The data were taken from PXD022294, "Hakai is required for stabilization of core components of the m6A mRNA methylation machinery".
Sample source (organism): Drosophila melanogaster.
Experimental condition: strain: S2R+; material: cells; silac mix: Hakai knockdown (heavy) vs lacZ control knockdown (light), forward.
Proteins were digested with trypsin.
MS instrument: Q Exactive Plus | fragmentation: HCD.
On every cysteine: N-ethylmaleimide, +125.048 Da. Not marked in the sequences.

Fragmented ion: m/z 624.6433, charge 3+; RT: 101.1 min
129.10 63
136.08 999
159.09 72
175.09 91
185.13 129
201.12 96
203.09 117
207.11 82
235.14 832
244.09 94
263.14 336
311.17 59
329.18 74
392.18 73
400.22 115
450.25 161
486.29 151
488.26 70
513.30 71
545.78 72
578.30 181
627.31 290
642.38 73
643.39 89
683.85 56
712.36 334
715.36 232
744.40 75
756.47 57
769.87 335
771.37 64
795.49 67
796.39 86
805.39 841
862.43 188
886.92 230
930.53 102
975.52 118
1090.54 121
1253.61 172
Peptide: VYADGIYDLFHQGHAR[Label:13C(6)15N(4)]
Est. probability: 0.99
Mods: a heavy SILAC label on R16
Elemental formula: C79[13C]6H120N20[15N]4O24
Monoisotopic mass: 1870.8990 Da
Cleavages seen: 13 of 15
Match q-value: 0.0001
Neutral mass: 1870.908 Da
Fragment assignments:
ion	m/z
immonium Y	136.08
y(1)	185.13
a(2)	235.14
int. ADG	244.09
b(2)	263.14
int. IYD	392.18
y(4)	450.25
y(8) 2+	488.26
y(9) 2+	545.78
y(5)	578.30
y(10) 2+	627.31
y(11) 2+	683.85
y(12) 2+	712.36
y(6)	715.36
y(13) 2+	769.87
y(14)-H2O 2+	796.39
y(14) 2+	805.39
y(7)	862.43
y(15) 2+	886.92
y(8)	975.52
y(9)	1090.54
y(10)	1253.61